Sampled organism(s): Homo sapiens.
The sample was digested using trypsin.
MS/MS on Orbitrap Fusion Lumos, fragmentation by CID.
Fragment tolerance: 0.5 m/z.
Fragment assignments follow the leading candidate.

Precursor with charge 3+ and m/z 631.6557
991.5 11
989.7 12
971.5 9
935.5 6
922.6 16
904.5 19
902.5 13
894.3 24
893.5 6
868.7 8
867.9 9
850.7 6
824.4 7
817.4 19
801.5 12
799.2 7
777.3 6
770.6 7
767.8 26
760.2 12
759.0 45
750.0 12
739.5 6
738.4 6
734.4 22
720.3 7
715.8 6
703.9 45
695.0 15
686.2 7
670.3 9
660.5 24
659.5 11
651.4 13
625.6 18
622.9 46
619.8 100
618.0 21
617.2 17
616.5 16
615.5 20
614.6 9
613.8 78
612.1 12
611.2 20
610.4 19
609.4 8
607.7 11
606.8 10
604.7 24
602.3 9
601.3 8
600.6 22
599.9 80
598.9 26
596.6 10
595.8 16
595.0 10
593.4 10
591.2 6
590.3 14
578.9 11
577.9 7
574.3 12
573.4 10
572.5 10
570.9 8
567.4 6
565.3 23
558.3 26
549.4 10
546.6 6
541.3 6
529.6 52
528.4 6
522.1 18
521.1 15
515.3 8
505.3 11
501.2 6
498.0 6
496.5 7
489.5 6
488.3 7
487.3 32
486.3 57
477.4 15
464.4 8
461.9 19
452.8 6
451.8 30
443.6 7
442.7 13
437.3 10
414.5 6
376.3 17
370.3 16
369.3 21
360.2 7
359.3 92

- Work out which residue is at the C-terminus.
  Arginine (R).

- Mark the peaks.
  359.3 is y3 +PSR | 487.3 is y4 +Q | 574.3 is y5 +S | 817.4 is y8 +GEG | 904.5 is y9 +S | 991.5 is y10 +S | 496.5 is y10²⁺ | 801.5 is b6 | 902.5 is b7 +T | 567.4 is b10²⁺ +SSG | 660.5 is b12²⁺ +EG | 703.9 is b13²⁺ +S | 486.3 is b8-H2O²⁺ | 622.9 is b11-H2O²⁺ | 759.0 is b14-H2O²⁺ | 360.2 is y3 isotope | 488.3 is y4 isotope

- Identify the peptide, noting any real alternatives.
  [TMT6plex]-ASLVSNTSSGEGSQPSR, almost certain

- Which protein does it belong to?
  Ubiquilin-1 (UBQLN1, Q9UMX0), residues 297 to 313.